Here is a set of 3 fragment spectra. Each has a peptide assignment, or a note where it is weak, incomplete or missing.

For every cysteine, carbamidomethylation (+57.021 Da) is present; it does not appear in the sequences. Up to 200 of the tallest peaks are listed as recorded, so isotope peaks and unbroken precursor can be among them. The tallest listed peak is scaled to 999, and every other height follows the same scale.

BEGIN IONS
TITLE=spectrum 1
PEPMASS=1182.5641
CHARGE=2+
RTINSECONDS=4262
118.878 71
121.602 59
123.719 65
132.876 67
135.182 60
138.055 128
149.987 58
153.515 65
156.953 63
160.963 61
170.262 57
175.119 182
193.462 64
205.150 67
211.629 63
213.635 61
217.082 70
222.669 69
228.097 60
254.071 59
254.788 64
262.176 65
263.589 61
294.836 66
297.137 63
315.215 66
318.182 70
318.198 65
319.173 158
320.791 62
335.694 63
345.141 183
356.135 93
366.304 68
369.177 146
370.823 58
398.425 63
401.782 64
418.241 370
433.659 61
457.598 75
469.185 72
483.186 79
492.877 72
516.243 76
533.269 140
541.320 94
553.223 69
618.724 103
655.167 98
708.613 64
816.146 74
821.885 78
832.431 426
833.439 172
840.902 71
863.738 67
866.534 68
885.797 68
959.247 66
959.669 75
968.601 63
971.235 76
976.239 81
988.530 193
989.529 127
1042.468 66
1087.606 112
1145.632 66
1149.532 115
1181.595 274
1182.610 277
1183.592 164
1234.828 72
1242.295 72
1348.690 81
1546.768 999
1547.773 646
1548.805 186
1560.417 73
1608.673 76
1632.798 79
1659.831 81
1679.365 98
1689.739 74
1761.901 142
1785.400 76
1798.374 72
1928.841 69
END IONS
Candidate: VASEQ[Deamidated]SSQPTCTVGVWIDVGSR, probability 45%; VASEQSSQPTCTVGVWIDVGSR picked at isotope +1, probability 25%; VASEQSSQ[Deamidated]PTCTVGVWIDVGSR, probability 25%
Taxon: Homo sapiens
What each peak is under the best match: 175.119 [y1], 319.173 [y3], 369.177 [b4-H2O], 418.241 [y4], 516.243 [y5-NH3], 533.269 [y5], 832.431 [y7], 833.439 [y7 isotope], 988.530 [y9], 989.529 [y9 isotope], 1087.606 [y10], 1546.768 [y14], 1547.773 [y14 isotope]

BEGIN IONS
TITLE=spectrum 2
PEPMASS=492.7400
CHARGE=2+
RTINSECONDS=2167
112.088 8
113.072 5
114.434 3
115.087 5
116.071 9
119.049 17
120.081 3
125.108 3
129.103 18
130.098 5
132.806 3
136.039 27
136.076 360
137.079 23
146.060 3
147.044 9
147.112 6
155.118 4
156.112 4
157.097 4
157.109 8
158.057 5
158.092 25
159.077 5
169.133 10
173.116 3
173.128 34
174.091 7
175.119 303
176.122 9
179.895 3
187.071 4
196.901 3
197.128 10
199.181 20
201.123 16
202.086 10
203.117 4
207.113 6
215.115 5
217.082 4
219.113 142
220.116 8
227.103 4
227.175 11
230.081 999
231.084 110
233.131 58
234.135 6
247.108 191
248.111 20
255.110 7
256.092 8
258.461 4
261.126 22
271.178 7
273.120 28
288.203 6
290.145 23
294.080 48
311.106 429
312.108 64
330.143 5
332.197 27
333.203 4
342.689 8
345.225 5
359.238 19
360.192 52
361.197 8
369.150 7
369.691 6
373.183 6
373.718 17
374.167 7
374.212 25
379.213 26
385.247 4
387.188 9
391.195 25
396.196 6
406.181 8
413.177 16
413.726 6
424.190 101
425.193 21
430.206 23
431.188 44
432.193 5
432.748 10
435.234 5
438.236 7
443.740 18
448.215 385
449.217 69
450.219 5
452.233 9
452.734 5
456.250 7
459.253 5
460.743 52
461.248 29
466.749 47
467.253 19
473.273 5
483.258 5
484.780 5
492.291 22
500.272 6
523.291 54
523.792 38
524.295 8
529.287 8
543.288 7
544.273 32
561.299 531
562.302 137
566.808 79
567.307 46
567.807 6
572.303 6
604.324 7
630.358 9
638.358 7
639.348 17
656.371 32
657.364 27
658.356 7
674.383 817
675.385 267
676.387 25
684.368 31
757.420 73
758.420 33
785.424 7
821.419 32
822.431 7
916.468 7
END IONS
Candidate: YM[Oxidation]ILGTDR, probability 90%
Monoisotopic mass: 983.4746 Da | Taxon: Homo sapiens
What each peak is: 112.088 [immonium R-NH3], 136.076 [immonium Y], 137.079 [immonium Y isotope], 157.109 [y1-H2O], 158.092 [y1-NH3], 159.077 [internal-GT], 175.119 [y1], 176.122 [y1 isotope], 199.181 [internal-IL-CO], 217.082 [internal-TD], 227.175 [internal-IL], 233.131 [internal-M[Oxidation]I-CO], 234.135 [internal-M[Oxidation]I-CO isotope], 247.108 [b2-CH4SO], 248.111 [b2-CH4SO isotope], 261.126 [internal-M[Oxidation]I], 273.120 [y2-NH3], 290.145 [y2], 311.106 [b2], 312.108 [b2 isotope], 360.192 [b3-CH4SO], 361.197 [b3-CH4SO isotope], 373.183 [y3-H2O], 374.167 [y3-NH3], 374.212 [internal-M[Oxidation]IL], 385.247 [internal-ILGT], 387.188 [internal-LGTD], 391.195 [y3], 396.196 [a3], 406.181 [b3-H2O], 424.190 [b3], 425.193 [b3 isotope], 430.206 [y4-H2O], 431.188 [y4-NH3], 432.193 [y4-NH3 isotope], 448.215 [y4], 449.217 [y4 isotope], 450.219 [y4 2nd isotope], 460.743 [p-CH4SO^2+], 461.248 [p-CH4SO^2+ isotope], 473.273 [b4-CH4SO], 543.288 [y5-H2O], 544.273 [y5-NH3], 561.299 [y5], 562.302 [y5 isotope], 656.371 [y6-H2O], 674.383 [y6], 675.385 [y6 isotope], 676.387 [y6 2nd isotope], 757.420 [y7-CH4SO], 758.420 [y7-CH4SO isotope], 821.419 [y7]

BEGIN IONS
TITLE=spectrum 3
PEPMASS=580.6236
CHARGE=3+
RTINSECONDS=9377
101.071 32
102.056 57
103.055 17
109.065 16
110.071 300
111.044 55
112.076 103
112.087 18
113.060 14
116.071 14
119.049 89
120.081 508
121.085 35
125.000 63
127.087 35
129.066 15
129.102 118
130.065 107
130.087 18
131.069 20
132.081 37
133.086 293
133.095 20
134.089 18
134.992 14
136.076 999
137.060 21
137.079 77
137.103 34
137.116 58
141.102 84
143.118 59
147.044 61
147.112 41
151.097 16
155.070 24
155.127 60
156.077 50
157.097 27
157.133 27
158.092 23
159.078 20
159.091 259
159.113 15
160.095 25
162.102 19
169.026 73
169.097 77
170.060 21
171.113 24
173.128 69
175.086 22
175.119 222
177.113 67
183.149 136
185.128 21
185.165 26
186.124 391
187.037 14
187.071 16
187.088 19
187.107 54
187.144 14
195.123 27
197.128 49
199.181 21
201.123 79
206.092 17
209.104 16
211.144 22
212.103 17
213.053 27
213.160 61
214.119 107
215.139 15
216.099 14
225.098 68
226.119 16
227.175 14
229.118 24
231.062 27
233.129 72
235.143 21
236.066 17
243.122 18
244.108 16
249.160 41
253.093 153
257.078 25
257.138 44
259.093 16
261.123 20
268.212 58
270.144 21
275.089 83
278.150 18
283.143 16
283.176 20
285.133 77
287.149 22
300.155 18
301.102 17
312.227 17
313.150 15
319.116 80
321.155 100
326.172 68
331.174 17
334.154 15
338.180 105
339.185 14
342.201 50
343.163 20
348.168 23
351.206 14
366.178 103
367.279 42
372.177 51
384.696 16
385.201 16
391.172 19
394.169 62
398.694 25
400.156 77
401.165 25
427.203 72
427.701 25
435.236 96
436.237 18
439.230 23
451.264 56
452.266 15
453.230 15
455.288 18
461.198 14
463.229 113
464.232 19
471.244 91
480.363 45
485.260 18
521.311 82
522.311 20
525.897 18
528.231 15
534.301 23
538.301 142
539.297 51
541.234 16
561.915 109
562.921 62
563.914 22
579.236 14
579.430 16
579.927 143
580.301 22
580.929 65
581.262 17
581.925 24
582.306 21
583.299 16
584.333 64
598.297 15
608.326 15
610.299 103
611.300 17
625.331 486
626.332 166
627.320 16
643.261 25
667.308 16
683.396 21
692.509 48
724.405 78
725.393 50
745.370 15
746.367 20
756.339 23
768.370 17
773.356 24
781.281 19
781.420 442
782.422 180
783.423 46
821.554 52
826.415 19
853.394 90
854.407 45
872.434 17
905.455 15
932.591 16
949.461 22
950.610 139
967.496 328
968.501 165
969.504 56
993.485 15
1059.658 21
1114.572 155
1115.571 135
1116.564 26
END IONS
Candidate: YPIN[Deamidated]HFWGVSSIYR, probability 99%
Monoisotopic mass: 1738.8467 Da | Taxon: Homo sapiens
What each peak is: 110.071 [immonium H], 112.087 [immonium R-NH3], 120.081 [immonium F], 121.085 [immonium F isotope], 129.102 [internal-GV-CO], 136.076 [immonium Y], 137.079 [immonium Y isotope], 157.097 [internal-GV], 158.092 [y1-NH3], 159.091 [immonium W], 159.113 [internal-VS-CO], 160.095 [immonium W isotope], 169.097 [internal-VS-H2O], 173.128 [internal-SI-CO], 175.119 [y1], 183.149 [internal-PI-CO], 187.107 [internal-VS], 201.123 [internal-SI], 211.144 [internal-PI], 225.098 [internal-N[Deamidated]H-CO], 229.118 [internal-IN[Deamidated]], 233.129 [a2], 244.108 [internal-WG], 253.093 [internal-N[Deamidated]H], 257.138 [internal-HF-CO], 261.123 [b2], 285.133 [internal-HF], 321.155 [y2-NH3], 326.172 [internal-PIN[Deamidated]], 334.154 [internal-FW], 338.180 [y2], 339.185 [y2 isotope], 366.178 [internal-IN[Deamidated]H], 451.264 [y3], 452.266 [y3 isotope], 463.229 [internal-PIN[Deamidated]H], 464.232 [internal-PIN[Deamidated]H isotope], 528.231 [internal-HFWG], 538.301 [y4], 610.299 [internal-PIN[Deamidated]HF], 611.300 [internal-PIN[Deamidated]HF isotope], 625.331 [y5], 626.332 [y5 isotope], 724.405 [y6], 745.370 [a6], 756.339 [b6-NH3], 773.356 [b6], 781.420 [y7], 782.422 [y7 isotope], 783.423 [y7 2nd isotope], 967.496 [y8], 968.501 [y8 isotope], 969.504 [y8 2nd isotope], 1114.572 [y9], 1115.571 [y9 isotope]

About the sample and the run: Origin (species): Homo sapiens. The peptides result from digestion with trypsin. Fragmentation used: HCD.